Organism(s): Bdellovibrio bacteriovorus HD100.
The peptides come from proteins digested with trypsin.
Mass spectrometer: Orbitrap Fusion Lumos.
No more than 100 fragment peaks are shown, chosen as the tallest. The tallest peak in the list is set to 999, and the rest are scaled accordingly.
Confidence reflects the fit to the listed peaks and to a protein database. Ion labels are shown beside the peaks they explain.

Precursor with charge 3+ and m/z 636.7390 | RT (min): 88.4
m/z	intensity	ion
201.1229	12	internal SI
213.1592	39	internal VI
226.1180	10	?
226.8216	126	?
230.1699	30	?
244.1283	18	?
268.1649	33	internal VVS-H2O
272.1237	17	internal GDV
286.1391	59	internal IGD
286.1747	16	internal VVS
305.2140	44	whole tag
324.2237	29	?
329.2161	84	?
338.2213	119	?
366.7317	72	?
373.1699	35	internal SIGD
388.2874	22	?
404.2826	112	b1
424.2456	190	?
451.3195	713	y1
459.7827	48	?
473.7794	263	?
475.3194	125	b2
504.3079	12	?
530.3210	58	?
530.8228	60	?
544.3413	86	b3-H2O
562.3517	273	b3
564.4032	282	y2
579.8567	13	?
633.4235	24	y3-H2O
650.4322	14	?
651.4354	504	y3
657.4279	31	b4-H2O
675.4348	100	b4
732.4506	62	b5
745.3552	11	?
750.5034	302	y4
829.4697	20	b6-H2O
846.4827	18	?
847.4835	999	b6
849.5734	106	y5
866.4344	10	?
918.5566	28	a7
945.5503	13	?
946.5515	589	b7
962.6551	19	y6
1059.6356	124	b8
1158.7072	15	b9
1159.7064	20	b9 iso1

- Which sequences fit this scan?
  #1 [TMTpro]-VASIGDVIVVSIK[TMTpro], probability 99%

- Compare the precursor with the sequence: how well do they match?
  The mass error is 0.0 ppm, as the calculated m/z is 636.7390.

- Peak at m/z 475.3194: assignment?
  The annotation at m/z 475.3194 is b2, which stands for the first 2 residues (VA), charge 1+.

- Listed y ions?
  y1, y2, y3, y4, y5 and y6.

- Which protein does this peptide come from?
  Large ribosomal subunit protein uL14 (rplN, Q6MJ24), residues 32 to 44.